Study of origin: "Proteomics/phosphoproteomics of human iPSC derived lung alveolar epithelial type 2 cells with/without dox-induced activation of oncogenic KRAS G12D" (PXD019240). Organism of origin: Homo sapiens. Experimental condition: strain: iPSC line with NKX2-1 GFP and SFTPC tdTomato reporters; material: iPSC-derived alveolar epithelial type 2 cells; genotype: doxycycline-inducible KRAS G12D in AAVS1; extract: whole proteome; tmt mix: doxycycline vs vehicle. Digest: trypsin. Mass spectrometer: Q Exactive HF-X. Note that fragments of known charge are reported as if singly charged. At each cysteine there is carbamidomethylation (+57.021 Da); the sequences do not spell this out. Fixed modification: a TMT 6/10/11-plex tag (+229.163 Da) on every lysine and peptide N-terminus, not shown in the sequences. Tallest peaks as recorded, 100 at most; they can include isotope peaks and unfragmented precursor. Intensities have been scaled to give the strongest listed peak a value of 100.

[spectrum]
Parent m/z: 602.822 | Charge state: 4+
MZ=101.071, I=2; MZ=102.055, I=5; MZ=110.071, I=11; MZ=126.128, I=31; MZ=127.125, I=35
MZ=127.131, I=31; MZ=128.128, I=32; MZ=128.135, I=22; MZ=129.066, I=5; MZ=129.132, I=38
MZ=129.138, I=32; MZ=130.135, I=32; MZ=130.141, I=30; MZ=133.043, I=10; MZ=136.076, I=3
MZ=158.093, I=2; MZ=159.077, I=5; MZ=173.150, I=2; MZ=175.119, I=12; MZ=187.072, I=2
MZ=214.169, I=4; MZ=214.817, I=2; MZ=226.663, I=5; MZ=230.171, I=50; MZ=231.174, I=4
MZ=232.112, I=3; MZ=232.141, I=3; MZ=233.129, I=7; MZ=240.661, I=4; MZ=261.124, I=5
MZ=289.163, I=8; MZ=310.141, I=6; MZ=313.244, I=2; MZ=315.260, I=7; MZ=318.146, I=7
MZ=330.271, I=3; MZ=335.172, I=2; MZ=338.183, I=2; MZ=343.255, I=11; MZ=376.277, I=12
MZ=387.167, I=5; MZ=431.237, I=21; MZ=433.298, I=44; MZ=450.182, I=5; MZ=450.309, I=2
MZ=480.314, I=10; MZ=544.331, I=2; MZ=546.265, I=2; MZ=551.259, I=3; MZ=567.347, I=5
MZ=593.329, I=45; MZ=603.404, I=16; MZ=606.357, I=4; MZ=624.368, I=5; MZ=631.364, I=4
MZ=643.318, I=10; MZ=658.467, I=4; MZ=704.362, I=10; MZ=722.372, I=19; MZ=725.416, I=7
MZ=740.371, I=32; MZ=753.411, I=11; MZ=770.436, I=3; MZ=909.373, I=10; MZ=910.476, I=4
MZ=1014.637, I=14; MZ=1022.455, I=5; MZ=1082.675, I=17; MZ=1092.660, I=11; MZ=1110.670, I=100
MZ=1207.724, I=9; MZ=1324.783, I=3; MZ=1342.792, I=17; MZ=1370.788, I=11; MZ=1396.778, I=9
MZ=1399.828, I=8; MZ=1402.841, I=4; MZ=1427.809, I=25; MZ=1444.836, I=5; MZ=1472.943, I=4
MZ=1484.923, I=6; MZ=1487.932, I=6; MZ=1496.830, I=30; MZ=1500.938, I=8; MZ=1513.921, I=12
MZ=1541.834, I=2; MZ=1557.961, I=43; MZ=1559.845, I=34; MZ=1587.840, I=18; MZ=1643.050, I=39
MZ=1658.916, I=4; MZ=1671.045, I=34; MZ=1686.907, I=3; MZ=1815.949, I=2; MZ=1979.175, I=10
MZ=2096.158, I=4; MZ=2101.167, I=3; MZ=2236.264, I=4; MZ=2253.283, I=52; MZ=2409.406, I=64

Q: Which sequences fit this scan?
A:
  IHSGEKPYGCVECGK (prob. 0.99)

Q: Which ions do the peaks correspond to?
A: 1110.670 b6 | 230.171 cleaved tag | 593.329 y3 | 433.298 y2 | 129.132 reporter | 127.125 reporter | 1559.845 a10 | 129.138 reporter | 130.135 reporter | 128.128 reporter | 126.128 reporter | 127.131 reporter | 130.141 reporter | 1427.809 b9 | 128.135 reporter | 722.372 y4 | 1587.840 b10 | 1342.792 a8 | 1082.675 a6 | 376.277 y1 | 1370.788 b8 | 753.411 b5 | 343.255 b1 | 1092.660 b6-H2O | 110.071 H immonium | 133.043 C(cam) immonium | 704.362 y4-H2O | 480.314 b2 | 1207.724 b7 | 725.416 a5 | 315.260 a1 | 318.146 internal-PYG | 102.055 E immonium | 567.347 b3 | 624.368 b4 | 1658.916 a11 | 606.357 b4-H2O | 240.661 b2++ | 631.364 internal-SGEK | 231.174 cleaved tag isotope | 1686.907 b11 | 136.076 Y immonium | 544.331 internal-GEK | 1815.949 b12

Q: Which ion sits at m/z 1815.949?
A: mz=1815.949; ion=b12; description=the first 12 residues (IHSGEKPYGCVE), charge 1+

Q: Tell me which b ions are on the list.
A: b1, b2, b3, b4, b5, b6, b7, b8, b9, b10, b11 and b12.

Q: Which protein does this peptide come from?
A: Zinc finger protein 24 (ZNF24, P17028), residues 272 to 286.